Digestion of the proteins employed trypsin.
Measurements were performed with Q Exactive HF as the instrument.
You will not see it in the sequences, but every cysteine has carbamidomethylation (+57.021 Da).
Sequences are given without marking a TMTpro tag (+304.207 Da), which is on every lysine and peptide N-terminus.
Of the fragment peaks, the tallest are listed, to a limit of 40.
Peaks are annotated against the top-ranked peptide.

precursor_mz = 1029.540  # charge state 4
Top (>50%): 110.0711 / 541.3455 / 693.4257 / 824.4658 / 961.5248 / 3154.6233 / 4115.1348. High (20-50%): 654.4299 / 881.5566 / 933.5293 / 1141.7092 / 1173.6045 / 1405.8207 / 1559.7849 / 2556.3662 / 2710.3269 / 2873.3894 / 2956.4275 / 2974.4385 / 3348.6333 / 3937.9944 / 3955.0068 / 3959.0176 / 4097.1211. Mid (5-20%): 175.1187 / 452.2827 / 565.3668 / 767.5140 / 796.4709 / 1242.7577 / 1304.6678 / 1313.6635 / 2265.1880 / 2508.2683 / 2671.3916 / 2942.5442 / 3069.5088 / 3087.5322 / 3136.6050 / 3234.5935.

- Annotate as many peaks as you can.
  175.1187 is y(1); 541.3455 is y(5); 654.4299 is y(6); 767.5140 is y(7); 881.5566 is y(8); 1141.7092 is y(10); 1242.7577 is y(11); 1405.8207 is y(12); 2556.3662 is y(20); 2671.3916 is y(21); 2942.5442 is y(24); 3154.6233 is y(26); 452.2827 is b(1); 565.3668 is b(2); 693.4257 is b(3); 824.4658 is b(4); 961.5248 is b(5); 1173.6045 is b(7); 1559.7849 is b(11); 2265.1880 is b(15); 2508.2683 is b(17); 2710.3269 is b(19); 2873.3894 is b(20); 2974.4385 is b(21); 3087.5322 is b(22); 3234.5935 is b(23); 3348.6333 is b(24); 3136.6050 is y(26)-H2O; 1313.6635 is b(9)-H2O; 2956.4275 is b(21)-H2O; 3069.5088 is b(22)-H2O; 796.4709 is a(4); 933.5293 is a(5); 4115.1348 is precursor; 110.0711 is imm H

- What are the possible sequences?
  1. FLQMHPDGTIDGTKDENSDYTLFNLIPVGLR, 99%

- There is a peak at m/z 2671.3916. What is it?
  At m/z 2671.3916: y(21), corresponding to the last 21 residues (DGTKDENSDYTLFNLIPVGLR), charge 1+.

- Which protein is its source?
  Fibroblast growth factor 12 (Fgf12, P61150), residues 84 to 114.

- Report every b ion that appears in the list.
  b1, b2, b3, b4, b5, b7, b11, b15, b17, b19, b20, b21, b22, b23 and b24.

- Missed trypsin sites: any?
  Missed cleavage count: 1; located after K14.